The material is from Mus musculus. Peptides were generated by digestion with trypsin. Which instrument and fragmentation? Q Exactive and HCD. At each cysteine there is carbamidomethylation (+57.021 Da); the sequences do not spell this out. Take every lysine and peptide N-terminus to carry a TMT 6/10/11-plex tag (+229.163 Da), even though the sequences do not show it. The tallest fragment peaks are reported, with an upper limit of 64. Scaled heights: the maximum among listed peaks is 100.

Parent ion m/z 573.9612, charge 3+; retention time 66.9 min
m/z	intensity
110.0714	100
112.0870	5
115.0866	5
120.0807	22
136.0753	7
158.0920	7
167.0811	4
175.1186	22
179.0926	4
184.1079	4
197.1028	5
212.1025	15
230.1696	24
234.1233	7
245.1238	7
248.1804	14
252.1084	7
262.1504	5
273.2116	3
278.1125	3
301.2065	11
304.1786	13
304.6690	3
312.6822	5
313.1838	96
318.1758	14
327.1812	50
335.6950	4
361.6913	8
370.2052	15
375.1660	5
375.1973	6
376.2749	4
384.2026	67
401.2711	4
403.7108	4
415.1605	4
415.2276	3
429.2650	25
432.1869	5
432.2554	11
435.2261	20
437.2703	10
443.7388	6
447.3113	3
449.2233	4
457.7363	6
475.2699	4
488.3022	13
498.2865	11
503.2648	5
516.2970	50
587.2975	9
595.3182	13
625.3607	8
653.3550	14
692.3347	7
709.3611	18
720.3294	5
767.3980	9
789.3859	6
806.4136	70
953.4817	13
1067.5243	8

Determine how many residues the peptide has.
13 residues long.

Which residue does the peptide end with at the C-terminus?
Arginine, symbol R.

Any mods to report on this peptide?
No modification to report.

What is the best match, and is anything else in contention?
#1 AQSHNFPNYGLSR	99%

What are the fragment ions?
110.0714 → imm(H)
112.0870 → imm(R-17)
120.0807 → imm(F)
136.0753 → imm(Y)
158.0920 → y1-17
175.1186 → y1
184.1079 → int PN-28
212.1025 → int PN
230.1696 → tag ion
245.1238 → y2-17
252.1084 → int HN
262.1504 → y2
273.2116 → a1
278.1125 → int NY
301.2065 → b1
318.1758 → b4-18^2
327.1812 → b4^2
375.1660 → int PNY
375.1973 → b5-18^2
384.2026 → b5^2
401.2711 → a2
403.7108 → y7^2
415.2276 → y4-17
429.2650 → b2
432.1869 → int PNYG
432.2554 → y4
449.2233 → b6-17^2
457.7363 → b6^2
488.3022 → a3
498.2865 → b3-18
516.2970 → b3
595.3182 → y5
625.3607 → a4
653.3550 → b4
692.3347 → y6-17
709.3611 → y6
767.3980 → b5
789.3859 → y7-17
806.4136 → y7
953.4817 → y8
1067.5243 → y9

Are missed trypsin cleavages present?
None were missed.